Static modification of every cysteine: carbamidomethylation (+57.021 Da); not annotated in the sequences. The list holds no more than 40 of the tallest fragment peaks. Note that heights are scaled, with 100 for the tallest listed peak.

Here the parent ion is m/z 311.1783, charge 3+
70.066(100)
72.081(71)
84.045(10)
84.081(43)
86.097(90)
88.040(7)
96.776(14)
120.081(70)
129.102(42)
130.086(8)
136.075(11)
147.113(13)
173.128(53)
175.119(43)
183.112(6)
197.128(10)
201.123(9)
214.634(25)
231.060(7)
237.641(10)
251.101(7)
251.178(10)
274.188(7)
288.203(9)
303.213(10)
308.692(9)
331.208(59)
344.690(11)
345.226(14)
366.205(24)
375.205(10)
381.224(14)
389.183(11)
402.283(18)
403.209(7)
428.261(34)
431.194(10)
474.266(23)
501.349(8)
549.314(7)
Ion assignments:
175.119  y1
303.213  y2
402.283  y3
501.349  y4
251.178  y4^2
308.692  y5^2
366.205  y6^2
201.123  b2
183.112  b2-18
173.128  a2
72.081  imm(V)
84.081  imm(K-17)
86.097  imm(L/I)
88.040  imm(D)
Putative IDs:
  SIDDVVKR [0.99]
Chemical formula: C39H70N12O14
Mass error: -0.4 ppm
Explained intensity: 43%
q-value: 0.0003
Measured neutral mass: 930.513 Da

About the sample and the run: Sample details: organism: Synechococcus; treatment: cyanophage infection. Digestion enzyme: trypsin. Fragmentation by HCD; spectra measured on Q Exactive.